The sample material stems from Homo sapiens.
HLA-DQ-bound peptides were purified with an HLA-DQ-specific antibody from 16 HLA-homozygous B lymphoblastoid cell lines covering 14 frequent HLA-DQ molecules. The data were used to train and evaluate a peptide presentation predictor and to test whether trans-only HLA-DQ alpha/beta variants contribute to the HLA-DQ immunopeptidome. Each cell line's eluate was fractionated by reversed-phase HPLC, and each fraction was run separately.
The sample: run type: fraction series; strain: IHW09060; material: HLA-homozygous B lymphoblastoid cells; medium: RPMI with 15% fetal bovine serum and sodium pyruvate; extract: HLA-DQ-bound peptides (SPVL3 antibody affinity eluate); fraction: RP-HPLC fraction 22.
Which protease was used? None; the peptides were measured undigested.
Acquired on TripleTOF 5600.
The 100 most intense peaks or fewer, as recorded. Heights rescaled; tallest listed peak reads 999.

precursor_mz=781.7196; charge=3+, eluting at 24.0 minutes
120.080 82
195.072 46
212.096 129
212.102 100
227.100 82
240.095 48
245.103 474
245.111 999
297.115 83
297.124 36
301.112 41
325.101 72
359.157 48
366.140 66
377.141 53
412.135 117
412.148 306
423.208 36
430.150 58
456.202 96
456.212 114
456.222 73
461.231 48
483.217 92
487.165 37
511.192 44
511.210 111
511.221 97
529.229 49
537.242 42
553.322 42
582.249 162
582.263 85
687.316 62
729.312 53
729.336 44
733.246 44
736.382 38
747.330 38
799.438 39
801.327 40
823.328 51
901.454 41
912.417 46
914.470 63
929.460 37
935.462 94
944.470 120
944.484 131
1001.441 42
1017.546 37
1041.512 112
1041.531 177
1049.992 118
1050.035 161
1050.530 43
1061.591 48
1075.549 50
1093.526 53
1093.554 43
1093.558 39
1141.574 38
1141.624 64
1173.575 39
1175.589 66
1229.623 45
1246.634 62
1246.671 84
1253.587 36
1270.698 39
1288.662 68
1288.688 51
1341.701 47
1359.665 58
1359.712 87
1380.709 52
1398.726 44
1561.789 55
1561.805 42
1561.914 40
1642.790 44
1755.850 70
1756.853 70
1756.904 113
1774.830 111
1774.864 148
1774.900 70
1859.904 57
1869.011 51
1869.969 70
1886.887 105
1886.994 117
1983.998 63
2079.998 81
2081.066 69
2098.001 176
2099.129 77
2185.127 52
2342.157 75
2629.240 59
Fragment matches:
| m/z | ion |
|---|---|
| 245.111 | y(2) |
| 359.157 | y(3) |
| 456.212 | y(4) |
| 430.150 | b(5) |
| 529.229 | b(6) |
| 747.330 | b(8) |
| 1398.726 | b(14) |
| 1774.830 | b(17) |
| 944.470 | b(18)^2 |
| 1049.992 | b(20)^2 |
| 227.100 | y(2)-H2O |
| 240.095 | b(3)-H2O |
| 297.115 | b(4)-H2O |
| 412.148 | b(5)-H2O |
| 511.210 | b(6)-H2O |
| 582.249 | b(7)-H2O |
| 729.312 | b(8)-H2O |
| 1093.554 | b(11)-H2O |
| 1380.709 | b(14)-H2O |
| 1642.790 | b(16)-H2O |
| 1869.969 | b(18)-H2O |
| 935.462 | b(18)-H2O^2 |
| 2081.066 | b(20)-H2O |
| 1041.512 | b(20)-NH3^2 |
| 301.112 | GAGD internal |
| 377.141 | FDN internal |
| 120.080 | immonium F |
Best hit: EGAGDVAFVKHSTVFDNLPNPE (highly likely)
Modifications: none | Calculated monoisotopic mass: 2342.1179 Da | Error: +8.1 ppm | Taxon: Bos taurus | Observed mass: 2342.137 Da | Order taken from the database: E1-D5, A7-F8, V9-V14, F15-N17, P21-E22